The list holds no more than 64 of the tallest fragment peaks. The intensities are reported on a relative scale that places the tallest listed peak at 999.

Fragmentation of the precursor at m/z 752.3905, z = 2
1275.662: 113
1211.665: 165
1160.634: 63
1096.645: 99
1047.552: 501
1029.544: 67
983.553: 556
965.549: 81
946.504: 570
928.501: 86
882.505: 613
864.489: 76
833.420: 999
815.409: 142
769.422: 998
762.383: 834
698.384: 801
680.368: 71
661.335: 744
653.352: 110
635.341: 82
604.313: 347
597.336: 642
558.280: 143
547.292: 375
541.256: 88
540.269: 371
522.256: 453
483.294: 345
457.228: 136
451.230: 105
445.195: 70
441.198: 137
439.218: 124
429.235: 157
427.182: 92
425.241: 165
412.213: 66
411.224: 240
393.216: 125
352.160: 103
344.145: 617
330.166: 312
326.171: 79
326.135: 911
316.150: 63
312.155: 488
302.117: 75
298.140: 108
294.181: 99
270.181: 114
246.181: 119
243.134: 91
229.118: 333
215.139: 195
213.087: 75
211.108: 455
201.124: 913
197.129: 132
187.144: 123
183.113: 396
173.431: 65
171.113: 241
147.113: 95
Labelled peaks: 147.113 is y1 +K | 246.181 is y2 +V | 393.216 is y3 +M[Oxidation] | 547.292 is y5 +PG | 604.313 is y6 +G | 661.335 is y7 +G | 762.383 is y8 +T | 833.420 is y9 +A | 946.504 is y10 +L | 1047.552 is y11 +T | 1160.634 is y12 +L | 1275.662 is y13 +D | 229.118 is b2 +EV | 344.145 is b3 +D | 457.228 is b4 +L | 558.280 is b5 +T | 483.294 is y5-CH4SO | 597.336 is y7-CH4SO | 698.384 is y8-CH4SO | 769.422 is y9-CH4SO | 815.409 is y9-H2O | 882.505 is y10-CH4SO | 928.501 is y10-H2O | 983.553 is y11-CH4SO | 1029.544 is y11-H2O | 1096.645 is y12-CH4SO | 1211.665 is y13-CH4SO | 211.108 is b2-H2O | 326.135 is b3-H2O | 439.218 is b4-H2O | 540.269 is b5-H2O | 653.352 is b6-H2O | 201.124 is a2 | 316.150 is a3 | 429.235 is a4 | 187.144 is internal LT-CO | 197.129 is internal LT-H2O | 215.139 is internal LT | 302.117 is internal PGM[Oxidation] | 312.155 is internal DLT-H2O | 330.166 is internal DLT
Candidates:
1) EVDLTLATGGPGM[Oxidation]VK | very strong, 99%
Modified residues: oxidation on M13
Elemental formula: C64H110N16O23S
Monoisotopic mass: 1502.7650 Da
Error: +0.9 ppm
Backbone bonds with an ion: 12 of 14
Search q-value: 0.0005
Protein match: Aldehyde-alcohol dehydrogenase (adhE1, Q184F6)
Position in protein: 189-203
Species: Clostridioides difficile
Neutral mass: 1502.766 Da

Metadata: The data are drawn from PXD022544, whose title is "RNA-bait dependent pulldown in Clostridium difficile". Sample species: Clostridioides difficile 630. Protease used: trypsin. Instrument and fragmentation method: Orbitrap Fusion, HCD.